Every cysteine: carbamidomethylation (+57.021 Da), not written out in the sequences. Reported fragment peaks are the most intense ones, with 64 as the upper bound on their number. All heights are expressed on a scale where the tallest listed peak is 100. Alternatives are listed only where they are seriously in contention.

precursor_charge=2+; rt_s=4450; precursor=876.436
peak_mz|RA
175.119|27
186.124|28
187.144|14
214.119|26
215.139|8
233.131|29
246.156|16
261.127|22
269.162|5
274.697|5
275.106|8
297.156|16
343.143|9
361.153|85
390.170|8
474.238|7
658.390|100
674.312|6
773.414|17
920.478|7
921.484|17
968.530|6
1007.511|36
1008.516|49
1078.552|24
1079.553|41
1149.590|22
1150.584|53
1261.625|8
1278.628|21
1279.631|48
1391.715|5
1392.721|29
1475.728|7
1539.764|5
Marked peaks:
y1	175.119
y2	246.156
y6	658.390
y7	773.414
y8	920.478
y9	1007.511
y10	1078.552
y11	1149.590
y12	1278.628
y13	1391.715
b2	214.119
b3	361.153
b4	474.238
b6	674.312
b3-CH4SO	297.156
b3-H2O	343.143
a2	186.124
int TI-CO	187.144
int TI	215.139
int M(+15.99)I-CO	233.131
int M(+15.99)I	261.127
int M(+15.99)IE	390.170
Match: NVM(+15.99)IEAASFDPTTIAR (confident, 99%)
Modified residues: oxidation on M3
Calculated mass: 1750.8560 Da
Share of listed intensity explained: 65%
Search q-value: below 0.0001

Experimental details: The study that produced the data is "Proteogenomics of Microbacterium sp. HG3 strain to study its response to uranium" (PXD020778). The sample was obtained from Microbacterium sp. Sample conditions: strain: HG3. The enzyme used for digestion was trypsin. Instrument of acquisition: Q Exactive HF.